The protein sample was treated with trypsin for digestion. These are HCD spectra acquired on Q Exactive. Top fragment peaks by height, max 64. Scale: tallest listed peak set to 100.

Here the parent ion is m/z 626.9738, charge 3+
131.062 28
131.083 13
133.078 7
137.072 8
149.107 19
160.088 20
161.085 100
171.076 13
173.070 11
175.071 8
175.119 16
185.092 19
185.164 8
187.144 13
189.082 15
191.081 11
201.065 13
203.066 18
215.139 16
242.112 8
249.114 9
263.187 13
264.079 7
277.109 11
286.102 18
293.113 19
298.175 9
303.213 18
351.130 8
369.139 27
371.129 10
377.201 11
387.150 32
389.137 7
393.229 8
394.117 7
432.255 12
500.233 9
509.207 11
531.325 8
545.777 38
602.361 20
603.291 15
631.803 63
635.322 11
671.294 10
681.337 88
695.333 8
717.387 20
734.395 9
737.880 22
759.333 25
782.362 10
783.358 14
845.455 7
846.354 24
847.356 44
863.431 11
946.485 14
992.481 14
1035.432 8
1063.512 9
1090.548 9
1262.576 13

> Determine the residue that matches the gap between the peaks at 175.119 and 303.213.
The gap comes to 128.094. The residue that fits is lysine (K), residue mass 128.095.

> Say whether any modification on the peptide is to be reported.
None.

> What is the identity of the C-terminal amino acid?
It is arginine (R).

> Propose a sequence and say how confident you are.
  DSTTIVGDGSTQDAVEKR 99%

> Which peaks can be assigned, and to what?
175.071 = a(2), 175.119 = y(1), 203.066 = b(2), 286.102 = b(3)-18, 303.213 = y(2), 387.150 = b(4)-18, 432.255 = y(3), 500.233 = b(5)-18, 531.325 = y(4), 545.777 = y(10)^2+, 602.361 = y(5), 603.291 = y(11)^2+, 631.803 = y(12)^2+, 681.337 = y(13)^2+, 717.387 = y(6), 737.880 = y(14)^2+, 845.455 = y(7), 946.485 = y(8), 1090.548 = y(10)